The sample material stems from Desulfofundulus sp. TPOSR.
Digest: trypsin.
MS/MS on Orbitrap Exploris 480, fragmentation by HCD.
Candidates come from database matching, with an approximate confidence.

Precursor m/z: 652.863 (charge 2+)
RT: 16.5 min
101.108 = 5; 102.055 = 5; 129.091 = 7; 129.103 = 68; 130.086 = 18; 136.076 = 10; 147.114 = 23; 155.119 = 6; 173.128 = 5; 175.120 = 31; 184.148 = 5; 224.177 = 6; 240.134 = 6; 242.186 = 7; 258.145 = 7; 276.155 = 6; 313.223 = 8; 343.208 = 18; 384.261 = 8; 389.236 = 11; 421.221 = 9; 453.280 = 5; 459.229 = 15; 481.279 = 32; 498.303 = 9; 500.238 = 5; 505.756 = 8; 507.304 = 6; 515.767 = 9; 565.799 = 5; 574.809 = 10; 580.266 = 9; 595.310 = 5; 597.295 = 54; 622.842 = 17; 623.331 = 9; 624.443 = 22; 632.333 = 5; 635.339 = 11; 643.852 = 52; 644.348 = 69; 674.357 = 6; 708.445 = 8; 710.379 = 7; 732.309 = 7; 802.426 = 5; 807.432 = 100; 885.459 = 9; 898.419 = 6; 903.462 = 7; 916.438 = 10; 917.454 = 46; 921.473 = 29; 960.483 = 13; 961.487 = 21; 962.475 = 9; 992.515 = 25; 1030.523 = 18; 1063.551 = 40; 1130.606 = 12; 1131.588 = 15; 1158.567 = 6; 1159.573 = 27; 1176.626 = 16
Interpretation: KLAANPIPGMHR
Match confidence: 0.90
Molecular formula: C57H97N19O14S
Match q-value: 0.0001
Protein match: Aspartate aminotransferase (SAMN02745219_03478, A0A1M6MMJ2)
Position in protein: 58-69
Order taken from the database: G9-H11
Fragment annotation: y1 at 175.120, y4 at 500.238, y5 at 597.295, y6 at 710.379, y7 at 807.432, y8 at 921.473, y9 at 992.515, y10 at 1063.551, y11 at 1176.626, b2 at 242.186, b3 at 313.223, b4 at 384.261, b5 at 498.303, b7 at 708.445, b11 at 1130.606, y5-NH3 at 580.266, b2-H2O at 224.177, b5-NH3 at 481.279, a1 at 101.108, parent-H2O++ at 643.852, parent-NH3++ at 644.348